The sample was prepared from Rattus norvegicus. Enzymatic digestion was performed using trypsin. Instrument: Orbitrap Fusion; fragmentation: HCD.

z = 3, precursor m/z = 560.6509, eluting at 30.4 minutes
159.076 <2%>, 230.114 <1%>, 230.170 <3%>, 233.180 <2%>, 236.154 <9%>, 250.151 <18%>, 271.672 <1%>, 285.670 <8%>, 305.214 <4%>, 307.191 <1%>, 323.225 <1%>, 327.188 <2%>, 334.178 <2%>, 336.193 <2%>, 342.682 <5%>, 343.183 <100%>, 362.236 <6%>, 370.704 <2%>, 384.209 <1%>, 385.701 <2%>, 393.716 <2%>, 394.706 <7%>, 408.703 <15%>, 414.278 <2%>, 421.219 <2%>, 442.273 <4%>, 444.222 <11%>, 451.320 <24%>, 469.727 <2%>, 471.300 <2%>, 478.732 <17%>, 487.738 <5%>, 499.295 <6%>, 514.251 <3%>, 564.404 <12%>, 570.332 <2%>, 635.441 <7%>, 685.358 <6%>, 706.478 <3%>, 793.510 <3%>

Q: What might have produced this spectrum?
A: {"(+304.21)-GHADMASAALK(+304.21)": "very strong, 99%"}

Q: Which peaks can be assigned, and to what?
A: 159.076 -> internal-AS | 230.114 -> internal-ASA | 250.151 -> b2++ | 285.670 -> b3++ | 305.214 -> tag ion | 334.178 -> b4-H2O++ | 343.183 -> b4++ | 362.236 -> b1 | 408.703 -> b5++ | 444.222 -> b6++ | 451.320 -> y1 | 471.300 -> a2 | 478.732 -> b7-H2O++ | 487.738 -> b7++ | 499.295 -> b2 | 514.251 -> b8-H2O++ | 564.404 -> y2 | 570.332 -> b3 | 635.441 -> y3 | 685.358 -> b4 | 706.478 -> y4 | 793.510 -> y5

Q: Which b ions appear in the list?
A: b1, b2, b3, b4, b5, b6 and b7.